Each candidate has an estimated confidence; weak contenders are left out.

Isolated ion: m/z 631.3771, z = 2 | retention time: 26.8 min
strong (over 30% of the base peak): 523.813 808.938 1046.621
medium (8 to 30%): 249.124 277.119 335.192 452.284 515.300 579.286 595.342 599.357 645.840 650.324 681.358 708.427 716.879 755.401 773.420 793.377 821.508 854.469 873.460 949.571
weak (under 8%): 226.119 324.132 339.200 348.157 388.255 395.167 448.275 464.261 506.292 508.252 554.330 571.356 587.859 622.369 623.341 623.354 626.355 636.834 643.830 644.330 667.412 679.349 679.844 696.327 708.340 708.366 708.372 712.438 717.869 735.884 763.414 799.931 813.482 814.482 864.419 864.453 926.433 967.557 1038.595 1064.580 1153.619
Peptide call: SKPQIIFITSK, 0.99
PTMs: none
Molecular formula: C59H100N14O16
Calculated mass: 1260.7442 Da
Backbone bonds with an ion: 8 of 10
Neutral mass: 1260.740 Da
Fragment annotation: 335.192: y3; 448.275: y4; 595.342: y5; 708.427: y6; 821.508: y7; 949.571: y8; 1046.621: y9; 523.813: y9++; 587.859: y10++; 554.330: b5; 667.412: b6; 814.482: b7; 515.300: y9-NH3++; 506.292: b9-NH3++; 622.369: p-H2O++; 226.119: int. PQ; 339.200: int. PQI; 452.284: int. PQII; 599.357: int. PQIIF; 712.438: int. PQIIFI
Probable second peptide in the scan: FEALAAHDAIVETHGALK/3 at m/z 631.67, with 277.119: b2; 348.157: b3; 388.255: y4; 626.355: y6; 755.401: y7; 854.469: y8; 926.433: b9; 967.557: y9; 1038.595: y10; 1153.619: y11

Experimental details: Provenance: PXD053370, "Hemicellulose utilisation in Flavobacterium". Organism: Flavobacterium sp. F52. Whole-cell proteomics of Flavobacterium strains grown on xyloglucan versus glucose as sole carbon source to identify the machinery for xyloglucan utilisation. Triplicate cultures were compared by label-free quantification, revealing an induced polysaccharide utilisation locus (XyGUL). Recorded for this sample: strain: DSM2064 (UW101); material: whole cells; medium: minimal A medium with xyloglucan. The digest was prepared with trypsin. Instrument for these spectra: Orbitrap Fusion.